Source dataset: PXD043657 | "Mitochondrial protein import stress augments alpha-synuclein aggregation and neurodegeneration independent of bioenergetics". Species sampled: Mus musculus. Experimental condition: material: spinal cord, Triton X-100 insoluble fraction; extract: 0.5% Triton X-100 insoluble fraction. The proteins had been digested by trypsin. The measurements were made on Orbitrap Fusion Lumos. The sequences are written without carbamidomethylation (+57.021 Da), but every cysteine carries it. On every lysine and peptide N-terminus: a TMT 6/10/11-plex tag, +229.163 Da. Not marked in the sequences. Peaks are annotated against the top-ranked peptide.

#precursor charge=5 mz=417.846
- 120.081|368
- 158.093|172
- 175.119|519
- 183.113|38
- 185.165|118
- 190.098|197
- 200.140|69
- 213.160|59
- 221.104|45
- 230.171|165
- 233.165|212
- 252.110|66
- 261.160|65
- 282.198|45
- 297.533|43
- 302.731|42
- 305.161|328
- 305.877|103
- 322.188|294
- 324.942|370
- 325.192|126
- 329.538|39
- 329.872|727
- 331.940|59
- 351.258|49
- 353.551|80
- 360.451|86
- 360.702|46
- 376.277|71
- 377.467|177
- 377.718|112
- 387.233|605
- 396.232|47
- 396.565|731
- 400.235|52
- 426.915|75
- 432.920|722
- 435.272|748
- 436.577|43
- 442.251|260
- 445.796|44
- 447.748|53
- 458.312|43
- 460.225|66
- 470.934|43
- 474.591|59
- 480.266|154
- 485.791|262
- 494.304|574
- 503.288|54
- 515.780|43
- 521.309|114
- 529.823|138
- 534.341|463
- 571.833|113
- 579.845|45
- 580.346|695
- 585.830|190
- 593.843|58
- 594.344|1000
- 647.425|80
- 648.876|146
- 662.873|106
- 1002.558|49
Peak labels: 175.119 [y1], 322.188 [y2], 435.272 [y3], 534.341 [y4], 647.425 [y5], 494.304 [b4++], 329.872 [b4+++], 529.823 [b5++], 353.551 [b5+++], 594.344 [b6++], 396.565 [b6+++], 662.873 [b7++], 442.251 [b7+++], 480.266 [b8+++], 158.093 [y1-NH3], 305.161 [y2-NH3], 485.791 [b4-NH3++], 521.309 [b5-NH3++], 585.830 [b6-NH3++], 185.165 [LV-CO internal], 213.160 [LV internal], 233.165 [LF-CO internal], 252.110 [HN internal], 261.160 [LF internal], 120.081 [imm(F)], 230.171 [cleaved tag]
Candidate peptides:
  KREDAEHNLVLFR (confident, 99%)
PTMs: only the fixed ones; Calculated monoisotopic mass: 2084.1897 Da; Explained intensity: 63%; Bonds covered: 9 of 12; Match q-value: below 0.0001; From protein: Peripherin (Prph, P15331); Neutral mass: 2084.194 Da; Order not shown by the fragments: K1-D4